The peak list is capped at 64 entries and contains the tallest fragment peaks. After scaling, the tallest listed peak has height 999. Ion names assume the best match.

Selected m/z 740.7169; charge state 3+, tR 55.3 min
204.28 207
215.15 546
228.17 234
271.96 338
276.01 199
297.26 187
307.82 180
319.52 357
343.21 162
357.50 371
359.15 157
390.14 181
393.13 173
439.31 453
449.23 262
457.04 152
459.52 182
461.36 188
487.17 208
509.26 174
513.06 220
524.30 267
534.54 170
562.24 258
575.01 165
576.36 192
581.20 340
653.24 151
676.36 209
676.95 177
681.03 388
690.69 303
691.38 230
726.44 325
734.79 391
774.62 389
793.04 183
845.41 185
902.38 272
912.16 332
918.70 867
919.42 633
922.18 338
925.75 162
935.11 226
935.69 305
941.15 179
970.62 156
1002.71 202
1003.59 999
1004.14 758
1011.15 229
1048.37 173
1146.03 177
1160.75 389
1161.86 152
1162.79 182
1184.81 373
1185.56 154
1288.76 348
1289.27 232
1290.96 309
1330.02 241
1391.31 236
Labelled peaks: y20²⁺ = 1003.59, y18²⁺ = 918.70, y9 = 919.42, b2 = 215.15, prec-H2O³⁺ = 734.79, y12 = 1160.75, y13 = 1288.76, y12²⁺ = 581.20, b3 = 271.96, b18²⁺ or y9-NH3 = 902.38, y2 = 204.28, y17²⁺ = 845.41, b16-H2O²⁺ = 793.04, y12 M+1 = 1161.86
Suggested sequence: TLGIFDADVKPSGETAISVDGK
Reliability: possible
Neutral mass: 2219.129 Da

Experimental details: This one is from Arabidopsis thaliana. Recorded for this sample: genotype: DCS4 overexpression (Flag tag); treatment: immunoprecipitation bait DCS4 (Flag tag). Cleaved with trypsin. MS2 spectra: HCD, acquired on Orbitrap Fusion. Expect fragment mass errors of up to 0.5 m/z.